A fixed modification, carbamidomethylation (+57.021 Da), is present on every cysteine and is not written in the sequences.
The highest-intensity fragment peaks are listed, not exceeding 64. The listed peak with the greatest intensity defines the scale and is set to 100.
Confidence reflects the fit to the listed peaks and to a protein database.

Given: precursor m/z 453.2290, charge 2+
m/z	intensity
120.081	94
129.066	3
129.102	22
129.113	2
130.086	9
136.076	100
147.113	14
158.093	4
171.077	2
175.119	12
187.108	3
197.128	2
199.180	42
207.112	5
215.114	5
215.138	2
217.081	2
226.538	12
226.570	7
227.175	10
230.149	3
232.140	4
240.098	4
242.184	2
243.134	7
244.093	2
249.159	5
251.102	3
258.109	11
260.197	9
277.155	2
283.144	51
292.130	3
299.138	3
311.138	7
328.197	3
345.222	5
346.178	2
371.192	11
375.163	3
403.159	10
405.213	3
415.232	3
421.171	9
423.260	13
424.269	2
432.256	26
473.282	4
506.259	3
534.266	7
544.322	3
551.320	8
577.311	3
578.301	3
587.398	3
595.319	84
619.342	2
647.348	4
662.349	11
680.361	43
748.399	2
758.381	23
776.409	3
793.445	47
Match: FYYSLGR [high, 99%]
Chemical formula: C44H60N10O11
Calculated mass: 904.4443 Da
Precursor error: -0.9 ppm
Intensity explained: 53%
Backbone bonds with an ion: 6 of 6
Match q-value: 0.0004
Protein's organism: Fervidobacterium pennivorans
Peaks accounted for: 120.081: F immonium, 129.113: R immonium, 136.076: Y immonium, 158.093: y1-NH3+, 175.119: y1+, 215.114: y2-NH3+, 232.140: y2+, 251.102: int YS, 283.144: a2+, 311.138: b2+, 328.197: y3-NH3+, 345.222: y3+, 415.232: y4-NH3+, 432.256: y4+, 577.311: y5-H2O+, 595.319: y5+, 758.381: y6+

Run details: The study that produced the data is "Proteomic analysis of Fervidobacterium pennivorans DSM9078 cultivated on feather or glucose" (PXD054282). The sample originates from Fervidobacterium pennivorans DSM 9078. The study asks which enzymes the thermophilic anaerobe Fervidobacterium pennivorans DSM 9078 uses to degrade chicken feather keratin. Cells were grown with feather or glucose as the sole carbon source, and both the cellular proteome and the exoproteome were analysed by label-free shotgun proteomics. enzyme=trypsin. Instrument of acquisition: Orbitrap Exploris 480.